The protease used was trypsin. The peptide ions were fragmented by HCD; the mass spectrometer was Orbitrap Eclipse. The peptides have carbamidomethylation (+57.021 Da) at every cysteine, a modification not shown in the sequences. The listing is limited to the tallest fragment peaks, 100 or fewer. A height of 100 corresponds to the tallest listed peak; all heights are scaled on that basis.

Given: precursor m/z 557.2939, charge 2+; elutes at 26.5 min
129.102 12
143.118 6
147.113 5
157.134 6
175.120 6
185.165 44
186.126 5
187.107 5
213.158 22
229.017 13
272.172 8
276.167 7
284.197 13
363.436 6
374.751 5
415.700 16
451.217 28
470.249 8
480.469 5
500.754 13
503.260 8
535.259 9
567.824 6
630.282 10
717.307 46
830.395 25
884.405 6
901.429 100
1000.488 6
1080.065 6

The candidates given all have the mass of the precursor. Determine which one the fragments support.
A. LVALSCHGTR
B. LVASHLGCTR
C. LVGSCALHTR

Choice A, LVALSCHGTR. Matched b and y fragment ions: 13 for A, 10 for B and 7 for C.

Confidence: almost certain, 99%
Fragment matches: y1+ 175.12 | a2+ 185.17 | b2+ 213.16 | y2+ 276.17 | b3+ 284.20 | y7++ 415.70 | y8++ 451.22 | y4+ 470.25 | y9++ 500.75 | y5+ 630.28 | y6+ 717.31 | y7+ 830.40 | y8-NH3+ 884.41 | y8+ 901.43 | y9+ 1000.49